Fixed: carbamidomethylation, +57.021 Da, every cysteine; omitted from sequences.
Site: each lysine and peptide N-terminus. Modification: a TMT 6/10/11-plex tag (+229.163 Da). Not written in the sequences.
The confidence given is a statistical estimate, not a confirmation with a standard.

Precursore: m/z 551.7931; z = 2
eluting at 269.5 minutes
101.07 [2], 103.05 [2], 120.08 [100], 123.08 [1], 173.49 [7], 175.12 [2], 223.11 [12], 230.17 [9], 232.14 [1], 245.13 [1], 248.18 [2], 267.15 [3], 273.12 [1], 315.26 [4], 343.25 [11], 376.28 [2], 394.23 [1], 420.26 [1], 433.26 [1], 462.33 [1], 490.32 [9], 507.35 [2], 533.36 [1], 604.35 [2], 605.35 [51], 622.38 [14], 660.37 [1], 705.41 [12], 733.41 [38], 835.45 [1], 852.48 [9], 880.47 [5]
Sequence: LFDQFFG, 0.95
Elemental formula: C52[13C]4H76N9[15N]O13 | Calculated monoisotopic mass: 1101.5698 Da | Precursor mass error: +1.7 ppm | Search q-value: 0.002 | Order not fixed by the main ion series: F6-G7
Peak identities: [(101.07, "imm Q"), (120.08, "imm F"), (223.11, "y2"), (230.17, "intact tag"), (315.26, "a1"), (343.25, "b1"), (462.33, "a2"), (490.32, "b2"), (605.35, "b3"), (705.41, "a4"), (733.41, "b4"), (852.48, "a5"), (880.47, "b5")]

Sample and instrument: Sample: Sus scrofa domesticus. Recorded for this sample: strain: Large White; material: myocardial tissue. Digest: trypsin. Fragmentation was carried out by HCD, with Orbitrap Fusion as the instrument.